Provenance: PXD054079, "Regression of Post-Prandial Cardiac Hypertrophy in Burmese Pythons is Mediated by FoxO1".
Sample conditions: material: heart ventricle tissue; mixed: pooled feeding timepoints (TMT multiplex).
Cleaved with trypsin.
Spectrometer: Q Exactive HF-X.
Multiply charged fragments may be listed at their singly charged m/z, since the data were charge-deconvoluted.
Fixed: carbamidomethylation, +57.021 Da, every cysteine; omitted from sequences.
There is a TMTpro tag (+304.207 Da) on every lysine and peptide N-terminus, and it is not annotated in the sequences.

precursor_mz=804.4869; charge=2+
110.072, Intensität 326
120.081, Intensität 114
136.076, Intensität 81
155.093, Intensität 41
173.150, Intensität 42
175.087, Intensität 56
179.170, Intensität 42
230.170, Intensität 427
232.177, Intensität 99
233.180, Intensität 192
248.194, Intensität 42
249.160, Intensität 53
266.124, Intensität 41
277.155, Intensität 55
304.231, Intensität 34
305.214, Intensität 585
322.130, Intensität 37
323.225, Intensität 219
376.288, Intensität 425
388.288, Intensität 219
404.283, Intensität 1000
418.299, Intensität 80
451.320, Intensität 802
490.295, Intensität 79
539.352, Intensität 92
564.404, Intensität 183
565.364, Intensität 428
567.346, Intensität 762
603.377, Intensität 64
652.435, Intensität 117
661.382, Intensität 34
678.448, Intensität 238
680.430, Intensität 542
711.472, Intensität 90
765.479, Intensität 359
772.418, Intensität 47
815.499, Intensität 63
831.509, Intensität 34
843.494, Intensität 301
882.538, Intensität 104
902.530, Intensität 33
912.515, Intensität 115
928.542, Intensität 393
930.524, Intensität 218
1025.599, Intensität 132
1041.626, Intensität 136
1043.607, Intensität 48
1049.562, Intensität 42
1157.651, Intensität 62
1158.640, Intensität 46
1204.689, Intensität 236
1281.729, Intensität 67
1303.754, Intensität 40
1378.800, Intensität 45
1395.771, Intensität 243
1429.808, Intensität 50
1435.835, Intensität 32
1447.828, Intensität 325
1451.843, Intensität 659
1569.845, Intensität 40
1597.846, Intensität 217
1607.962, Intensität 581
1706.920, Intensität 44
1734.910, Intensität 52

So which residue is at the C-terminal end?
Residue: lysine (K).

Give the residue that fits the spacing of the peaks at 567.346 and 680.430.
The gap is 113.084, which matches leucine or isoleucine (L/I), residue mass 113.084.

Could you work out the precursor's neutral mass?
The expression (m/z − 1.00728) × 2 evaluates to 1606.959 Da.

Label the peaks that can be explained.
136.076,imm. Y
249.160,internal-YI-CO
277.155,internal-YI
305.214,intact tag
376.288,a1
404.283,b1
451.320,y1
539.352,a2
565.364,y2
567.346,b2
652.435,a3
678.448,y3
680.430,b3
765.479,y4
815.499,a4
843.494,b4
902.530,a5
912.515,b5-H2O
928.542,y5
930.524,b5
1025.599,b6-H2O
1041.626,y6
1043.607,b6
1157.651,b7
1204.689,y7
1607.962,p

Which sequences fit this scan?
VYIYSLNK
Match confidence: high

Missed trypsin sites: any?
No missed cleavages.

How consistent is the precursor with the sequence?
The calculated m/z is 804.4863, so the error is +0.8 ppm.